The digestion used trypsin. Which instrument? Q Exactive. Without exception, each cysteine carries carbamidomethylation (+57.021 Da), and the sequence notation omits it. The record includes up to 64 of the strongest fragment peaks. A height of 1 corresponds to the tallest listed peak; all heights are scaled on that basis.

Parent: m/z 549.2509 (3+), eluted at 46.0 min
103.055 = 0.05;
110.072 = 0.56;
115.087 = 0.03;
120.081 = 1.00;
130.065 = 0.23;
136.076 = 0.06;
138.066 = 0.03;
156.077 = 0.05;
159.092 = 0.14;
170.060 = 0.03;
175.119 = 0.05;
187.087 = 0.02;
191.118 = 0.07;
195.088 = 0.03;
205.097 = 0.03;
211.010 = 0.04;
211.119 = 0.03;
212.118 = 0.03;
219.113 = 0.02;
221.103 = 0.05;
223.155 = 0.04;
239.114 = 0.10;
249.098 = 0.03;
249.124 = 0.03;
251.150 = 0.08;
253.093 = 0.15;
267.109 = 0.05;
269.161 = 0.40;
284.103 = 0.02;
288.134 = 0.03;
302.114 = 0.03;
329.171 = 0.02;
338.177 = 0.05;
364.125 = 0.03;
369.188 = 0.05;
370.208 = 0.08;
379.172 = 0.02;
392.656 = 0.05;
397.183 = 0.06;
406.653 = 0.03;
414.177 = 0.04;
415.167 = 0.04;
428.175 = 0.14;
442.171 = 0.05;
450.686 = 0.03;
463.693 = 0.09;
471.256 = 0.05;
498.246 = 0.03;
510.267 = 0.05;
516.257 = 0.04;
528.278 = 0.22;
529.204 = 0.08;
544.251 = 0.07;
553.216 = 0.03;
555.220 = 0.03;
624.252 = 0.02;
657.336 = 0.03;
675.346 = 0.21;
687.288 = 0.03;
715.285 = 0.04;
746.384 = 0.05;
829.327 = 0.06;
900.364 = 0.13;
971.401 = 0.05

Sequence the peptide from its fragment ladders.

The precursor m/z of 549.2509 at charge 3+ translates to a neutral mass of 1644.731 Da.

Reading the y ions from the C-terminus, with water plus a proton (19.018) as the start:
y2 269.161: +250.143 = a gap that fits H + L/I (order open)
y3 370.208: +101.047 = T
y4 471.256: +101.048 = T
y5 528.278: +57.022 = G
y6 675.346: +147.068 = F
y7 746.384: +71.038 = A
Going from the last y ion to the whole peptide (MH+): 899.35 = a gap, not read here

b ladder, read from the N-terminal end, beginning with a proton (1.007):
b? 414.177: +413.170 = a gap, not read here
b? 529.204: +115.027 = D
b? 715.285: +186.081 = W
b? 829.327: +114.042 = N
b? 900.364: +71.037 = A
b? 971.401: +71.037 = A

That gives [gap 413.170]DWNAAFGTT[gap 250.143]; these steps do not settle the rest.

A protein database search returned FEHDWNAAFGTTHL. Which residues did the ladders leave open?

FEH accounts for the 413.170 gap (calc. 413.170).
HL accounts for the 250.143 gap (calc. 250.143).
The peptide's calculated mass is 1644.732 Da.

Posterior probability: 99%
Explained peaks:
mz,ion
110.072,imm(H)
120.081,imm(F)
159.092,imm(W)
191.118,internal AF-CO
205.097,internal FG
211.119,internal TH-CO
219.113,internal AF
221.103,internal TH-H2O
239.114,internal TH
249.098,internal EH-H2O
249.124,a2
251.150,y2-H2O
253.093,internal HD
267.109,internal EH
269.161,y2
302.114,internal DW
329.171,y6-H2O 2+
338.177,y6 2+
370.208,y3
397.183,internal GTTH
406.653,b6-NH3 2+
414.177,b3
415.167,b6 2+
442.171,b7-NH3 2+
450.686,b7 2+
471.256,y4
510.267,y5-H2O
528.278,y5
529.204,b4
553.216,internal HDWN
657.336,y6-H2O
675.346,y6
687.288,a5
715.285,b5
746.384,y7
829.327,b6
900.364,b7
971.401,b8